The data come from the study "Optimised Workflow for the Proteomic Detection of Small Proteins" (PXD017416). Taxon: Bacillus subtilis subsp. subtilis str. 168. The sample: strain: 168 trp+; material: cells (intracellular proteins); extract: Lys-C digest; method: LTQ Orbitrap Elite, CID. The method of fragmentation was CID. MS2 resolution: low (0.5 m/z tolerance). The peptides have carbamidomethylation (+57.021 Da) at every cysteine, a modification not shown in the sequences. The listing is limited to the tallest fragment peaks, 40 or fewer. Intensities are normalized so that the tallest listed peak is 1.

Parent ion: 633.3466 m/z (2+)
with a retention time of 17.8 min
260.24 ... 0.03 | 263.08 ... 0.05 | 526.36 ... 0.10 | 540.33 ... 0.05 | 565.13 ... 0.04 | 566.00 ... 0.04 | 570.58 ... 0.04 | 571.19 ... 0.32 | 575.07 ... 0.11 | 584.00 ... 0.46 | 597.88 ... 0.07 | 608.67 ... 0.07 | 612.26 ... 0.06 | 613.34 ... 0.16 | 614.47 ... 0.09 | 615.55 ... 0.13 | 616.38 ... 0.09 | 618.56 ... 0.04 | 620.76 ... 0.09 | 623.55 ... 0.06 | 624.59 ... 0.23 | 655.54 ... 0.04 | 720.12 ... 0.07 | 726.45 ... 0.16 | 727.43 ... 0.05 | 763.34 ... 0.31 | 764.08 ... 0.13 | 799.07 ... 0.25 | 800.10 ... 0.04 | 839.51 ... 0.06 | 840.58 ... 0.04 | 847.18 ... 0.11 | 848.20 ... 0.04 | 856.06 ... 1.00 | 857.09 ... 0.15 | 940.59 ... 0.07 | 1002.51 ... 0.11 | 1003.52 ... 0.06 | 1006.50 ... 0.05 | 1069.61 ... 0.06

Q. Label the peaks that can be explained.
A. 526.36 is y5, 540.33 is b5, 575.07 is y11-H2O^2, 584.00 is y11^2, 613.34 is y6, 624.59 is parent-H2O^2, 726.45 is y7, 727.43 is y7 M+1, 839.51 is y8, 840.58 is y8 M+1, 940.59 is y9, 1069.61 is y10

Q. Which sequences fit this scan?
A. VPETLLSGNHAK (confidence 99%)

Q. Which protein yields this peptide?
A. tRNA (guanine-N(1)-)-methyltransferase (trmD, O31741), residues 192 to 203.

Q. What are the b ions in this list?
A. b5.

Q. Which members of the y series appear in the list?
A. y5, y6, y7, y8, y9, y10 and y11.

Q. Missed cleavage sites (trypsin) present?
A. No, none.